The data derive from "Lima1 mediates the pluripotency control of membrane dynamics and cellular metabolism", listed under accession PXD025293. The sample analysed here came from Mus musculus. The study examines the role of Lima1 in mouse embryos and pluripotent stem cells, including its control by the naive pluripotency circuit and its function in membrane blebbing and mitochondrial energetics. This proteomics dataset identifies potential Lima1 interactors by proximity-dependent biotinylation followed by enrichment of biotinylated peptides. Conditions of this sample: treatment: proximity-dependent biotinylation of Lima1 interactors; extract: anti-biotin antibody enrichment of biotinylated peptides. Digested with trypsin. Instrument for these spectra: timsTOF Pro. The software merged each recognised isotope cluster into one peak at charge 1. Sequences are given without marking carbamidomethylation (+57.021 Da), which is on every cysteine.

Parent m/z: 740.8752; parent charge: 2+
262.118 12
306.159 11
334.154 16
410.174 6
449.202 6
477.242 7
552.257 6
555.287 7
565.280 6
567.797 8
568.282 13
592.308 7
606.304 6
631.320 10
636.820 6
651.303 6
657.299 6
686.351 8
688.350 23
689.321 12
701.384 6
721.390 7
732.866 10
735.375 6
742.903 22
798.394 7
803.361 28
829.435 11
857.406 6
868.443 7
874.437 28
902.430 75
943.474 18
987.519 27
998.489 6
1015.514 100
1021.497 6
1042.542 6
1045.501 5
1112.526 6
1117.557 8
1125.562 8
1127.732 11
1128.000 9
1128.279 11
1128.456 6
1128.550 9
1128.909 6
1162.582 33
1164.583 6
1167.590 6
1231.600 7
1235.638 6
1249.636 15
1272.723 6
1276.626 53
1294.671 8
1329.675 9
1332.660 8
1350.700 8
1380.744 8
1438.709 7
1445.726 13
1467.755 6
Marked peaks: 262.12 int. FN | 306.16 a2 | 334.15 b2 | 449.20 y4-NH3 | 552.26 b4 | 688.35 b11 2+ | 689.32 b5 | 803.36 b6 | 874.44 a7 | 902.43 b7 | 987.52 a8 | 998.49 b8-NH3 | 1015.51 b8 | 1162.58 b9 | 1276.63 b10
ID: FWFAHNVLFNVS - confident, 99%
Molecular formula: C74H97N17O16
Share of listed intensity explained: 52%
From protein: Ubiquitin carboxyl-terminal hydrolase 9X (Usp9x, P70398)
Residues: 2086-2097
Peptide ends: one end was not made by the enzyme
Order taken from the database: F1-W2, F3-A4